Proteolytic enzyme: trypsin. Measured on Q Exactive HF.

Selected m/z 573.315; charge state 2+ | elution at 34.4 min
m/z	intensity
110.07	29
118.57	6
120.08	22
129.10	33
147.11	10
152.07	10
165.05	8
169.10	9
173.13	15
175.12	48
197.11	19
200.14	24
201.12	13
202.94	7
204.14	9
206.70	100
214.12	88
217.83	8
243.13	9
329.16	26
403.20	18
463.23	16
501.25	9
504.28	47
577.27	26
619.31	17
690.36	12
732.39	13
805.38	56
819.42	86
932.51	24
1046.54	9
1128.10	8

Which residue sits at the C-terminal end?
Arginine (R).

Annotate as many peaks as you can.
175.12 (y1 +R), 504.28 (y4 +TLD), 619.31 (y5 +D), 732.39 (y6 +L), 819.42 (y7 +S), 932.51 (y8 +I), 214.12 (b2 +VN)

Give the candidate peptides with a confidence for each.
VNISLDTLDR
Probability: 99%
Not ruled out: none in contention

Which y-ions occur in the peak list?
y1, y4, y5, y6, y7 and y8.

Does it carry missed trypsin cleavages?
Zero missed sites.